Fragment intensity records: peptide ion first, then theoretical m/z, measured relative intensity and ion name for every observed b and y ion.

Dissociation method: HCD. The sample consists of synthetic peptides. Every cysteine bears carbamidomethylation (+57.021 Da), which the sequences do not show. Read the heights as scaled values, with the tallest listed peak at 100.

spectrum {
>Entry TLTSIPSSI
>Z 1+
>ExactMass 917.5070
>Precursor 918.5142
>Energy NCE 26
m/e|I(rel) (%)|assignment
215.14|5|b2
219.13|2|y2
306.17|2|y3
316.19|4|b3
403.22|100|y4
516.30|14|y5
}

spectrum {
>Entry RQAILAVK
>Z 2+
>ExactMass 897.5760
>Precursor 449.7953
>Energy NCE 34
m/e|I(rel) (%)|assignment
147.11|50|y1
235.15|3|b4²⁺
246.18|18|y2
285.17|1|b2
291.69|4|b5²⁺
317.22|6|y3
327.21|2|b6²⁺
356.20|6|b3
430.30|2|y4
469.29|32|b4
582.37|51|b5
653.41|100|b6
752.48|20|b7
}

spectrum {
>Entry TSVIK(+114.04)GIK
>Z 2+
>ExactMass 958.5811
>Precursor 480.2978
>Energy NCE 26
m/e|I(rel) (%)|assignment
147.11|26|y1
189.09|47|b2
288.16|22|b3
317.22|31|y3
336.72|4|y5²⁺
386.26|24|y6²⁺
401.24|8|b4
429.77|19|y7²⁺
559.36|57|y4
643.38|10|b5
672.44|100|y5
771.51|95|y6
813.48|9|b7
858.54|25|y7
}

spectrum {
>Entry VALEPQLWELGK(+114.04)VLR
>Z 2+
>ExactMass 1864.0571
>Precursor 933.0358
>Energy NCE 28
m/e|I(rel) (%)|assignment
171.11|10|b2
175.12|6|y1
284.20|18|b3
288.20|4|y2
387.27|5|y3
413.24|16|b4
629.41|3|y4
638.35|4|b6
686.43|15|y5
726.92|100|y11²⁺
751.43|8|b7
791.44|9|y12²⁺
799.51|11|y6
847.98|5|y13²⁺
928.56|19|y7
937.51|3|b8
1066.56|3|b9
1114.64|31|y8
1227.72|15|y9
1355.78|4|y10
1452.83|61|y11
1581.87|4|y12
1690.95|1|b14
1694.96|2|y13
}

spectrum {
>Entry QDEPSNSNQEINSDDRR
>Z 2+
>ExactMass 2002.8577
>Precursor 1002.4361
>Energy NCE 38
m/e|I(rel) (%)|assignment
175.12|54|y1
244.09|12|b2
331.22|64|y2
373.14|15|b3
446.25|25|y3
667.31|11|y11²⁺
724.33|5|y12²⁺
767.85|3|y13²⁺
816.37|100|y14²⁺
875.43|4|y7
880.89|68|y15²⁺
}

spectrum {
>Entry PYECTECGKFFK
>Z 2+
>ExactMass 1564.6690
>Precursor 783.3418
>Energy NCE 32
m/e|I(rel) (%)|assignment
147.11|30|y1
261.12|100|b2
294.18|49|y2
390.17|62|b3
441.25|36|y3
508.75|1|y8²⁺
550.20|17|b4
569.34|10|y4
588.76|18|y9²⁺
626.37|23|y5
636.75|13|b10²⁺
651.24|6|b5
653.28|19|y10²⁺
710.29|5|b11²⁺
734.82|38|y11²⁺
780.29|11|b6
786.40|39|y6
915.44|29|y7
940.32|4|b7
997.34|5|b8
1016.49|48|y8
1125.43|14|b9
1176.52|70|y9
1272.50|10|b10
1305.56|84|y10
1419.57|6|b11
1468.62|32|y11
}